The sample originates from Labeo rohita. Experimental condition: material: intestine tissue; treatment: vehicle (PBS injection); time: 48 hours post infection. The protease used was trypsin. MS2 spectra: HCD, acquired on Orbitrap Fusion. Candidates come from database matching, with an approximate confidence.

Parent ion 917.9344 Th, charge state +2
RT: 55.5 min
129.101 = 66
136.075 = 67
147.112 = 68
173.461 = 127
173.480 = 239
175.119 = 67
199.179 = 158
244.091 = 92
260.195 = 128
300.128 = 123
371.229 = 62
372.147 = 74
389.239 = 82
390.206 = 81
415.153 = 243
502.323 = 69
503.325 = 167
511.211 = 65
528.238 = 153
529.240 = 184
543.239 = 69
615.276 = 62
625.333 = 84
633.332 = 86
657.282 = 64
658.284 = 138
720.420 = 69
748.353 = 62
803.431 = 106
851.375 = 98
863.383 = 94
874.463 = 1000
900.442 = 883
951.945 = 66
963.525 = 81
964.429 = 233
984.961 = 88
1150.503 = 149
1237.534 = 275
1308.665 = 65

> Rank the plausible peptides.
- LIDQQSWTDDGSVSQR	very high, 99%

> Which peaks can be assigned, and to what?
1237.534 is y11, 964.429 is y9, 199.179 is a2, 1150.503 is y10, 863.383 is y8, 633.332 is y6, 390.206 is y3, 175.119 is y1, 748.353 is y7

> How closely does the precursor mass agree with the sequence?
Error +2.7 ppm vs. calculated m/z 917.9319.

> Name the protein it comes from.
Aminopeptidase (ROHU_016448, A0A498NJS0), residues 704 to 719; the same sequence is also encoded elsewhere (other genes: 1).

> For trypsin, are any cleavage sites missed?
No, none.

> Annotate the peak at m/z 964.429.
The ion y9 gives the peak at m/z 964.429; it corresponds to the last 9 residues (TDDGSVSQR), charge 1+.